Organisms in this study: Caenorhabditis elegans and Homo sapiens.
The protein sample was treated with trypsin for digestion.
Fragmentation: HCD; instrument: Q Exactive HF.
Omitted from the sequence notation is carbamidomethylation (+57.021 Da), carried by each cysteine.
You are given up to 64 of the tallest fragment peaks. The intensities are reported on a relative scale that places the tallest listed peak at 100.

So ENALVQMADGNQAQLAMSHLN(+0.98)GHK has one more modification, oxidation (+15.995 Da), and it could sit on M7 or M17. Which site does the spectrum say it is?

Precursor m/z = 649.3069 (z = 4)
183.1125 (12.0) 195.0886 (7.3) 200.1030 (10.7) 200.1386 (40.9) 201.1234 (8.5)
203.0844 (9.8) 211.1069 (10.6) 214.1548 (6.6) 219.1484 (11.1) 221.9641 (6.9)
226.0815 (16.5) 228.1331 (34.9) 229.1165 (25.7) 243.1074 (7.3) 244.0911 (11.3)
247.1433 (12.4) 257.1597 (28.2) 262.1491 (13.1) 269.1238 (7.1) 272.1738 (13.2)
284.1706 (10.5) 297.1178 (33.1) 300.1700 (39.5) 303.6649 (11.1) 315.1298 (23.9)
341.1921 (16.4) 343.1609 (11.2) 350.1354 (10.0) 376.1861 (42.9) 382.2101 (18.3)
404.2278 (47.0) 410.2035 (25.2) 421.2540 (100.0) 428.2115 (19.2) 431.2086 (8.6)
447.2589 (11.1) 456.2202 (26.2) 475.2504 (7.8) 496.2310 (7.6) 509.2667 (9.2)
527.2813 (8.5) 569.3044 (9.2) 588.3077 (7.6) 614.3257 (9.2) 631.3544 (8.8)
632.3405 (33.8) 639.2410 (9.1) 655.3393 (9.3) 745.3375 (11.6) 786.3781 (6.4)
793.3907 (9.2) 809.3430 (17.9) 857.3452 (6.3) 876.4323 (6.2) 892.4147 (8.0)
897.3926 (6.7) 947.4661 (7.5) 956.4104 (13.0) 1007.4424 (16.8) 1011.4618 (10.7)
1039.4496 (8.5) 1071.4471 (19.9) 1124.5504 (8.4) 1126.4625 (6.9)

The site is M17, and the peptide is written ENALVQMADGNQAQLAM(+15.99)SHLN(+0.98)GHK. The observation of b7 at 786.3781, y9 at 1011.4618 and y10 at 1124.5504 is consistent with M17 and inconsistent with M7.

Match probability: 99%
Interpreted peaks: b2-H2O (226.0815) | b2 (244.0911) | y2 (284.1706) | b3-H2O (297.1178) | b3 (315.1298) | y3 (341.1921) | b4-H2O (410.2035) | b4 (428.2115) | y4 (456.2202) | b5-H2O (509.2667) | b5 (527.2813) | y5 (569.3044) | b6 (655.3393) | b7 (786.3781) | y7 (793.3907) | y8-CH4SO (876.4323) | y9-CH4SO (947.4661) | y9 (1011.4618) | y10 (1124.5504) | b11-NH3 (1126.4625)